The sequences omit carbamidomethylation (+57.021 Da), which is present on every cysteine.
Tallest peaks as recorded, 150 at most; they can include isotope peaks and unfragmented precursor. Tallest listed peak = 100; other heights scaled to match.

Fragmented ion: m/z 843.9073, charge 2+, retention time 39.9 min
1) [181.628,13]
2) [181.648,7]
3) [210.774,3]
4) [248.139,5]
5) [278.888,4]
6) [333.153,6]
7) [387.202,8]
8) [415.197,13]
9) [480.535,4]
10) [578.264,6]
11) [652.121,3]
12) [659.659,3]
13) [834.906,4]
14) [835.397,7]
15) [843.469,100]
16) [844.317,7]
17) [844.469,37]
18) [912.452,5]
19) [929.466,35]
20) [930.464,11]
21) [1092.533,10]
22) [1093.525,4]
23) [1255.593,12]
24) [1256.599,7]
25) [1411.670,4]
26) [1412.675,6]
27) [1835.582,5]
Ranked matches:
#1 QFGVYYPNGESNALK	fairly confident
Mods: none
Chemical formula: C77H111N19O24
Precursor error: -2.9 ppm
Share of listed intensity explained: 39%
Source protein: Probable circularly permuted 1,3-beta-glucanase TOS1 (TOS1, P38288)
Taxon: Saccharomyces cerevisiae
Labelled peaks:
248.139 → a2
333.153 → b3
415.197 → b4-NH3
578.264 → b5-NH3
834.906 → prec-H2O++
835.397 → prec-NH3++
912.452 → y9-NH3
929.466 → y9
930.464 → y9 isotope
1092.533 → y10
1255.593 → y11
1256.599 → y11 isotope
1411.670 → y13
1412.675 → y13 isotope

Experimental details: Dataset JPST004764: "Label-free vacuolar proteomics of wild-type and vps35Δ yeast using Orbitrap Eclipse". The sample comes from Saccharomyces cerevisiae. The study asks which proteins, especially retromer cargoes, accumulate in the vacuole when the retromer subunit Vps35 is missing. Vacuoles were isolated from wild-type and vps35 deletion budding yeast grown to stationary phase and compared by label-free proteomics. The sample: strain: BY4741; material: isolated vacuoles; genotype: wild type; time: stationary phase. Digestion enzyme: trypsin. Acquisition details: instrument Orbitrap Eclipse, fragmentation HCD.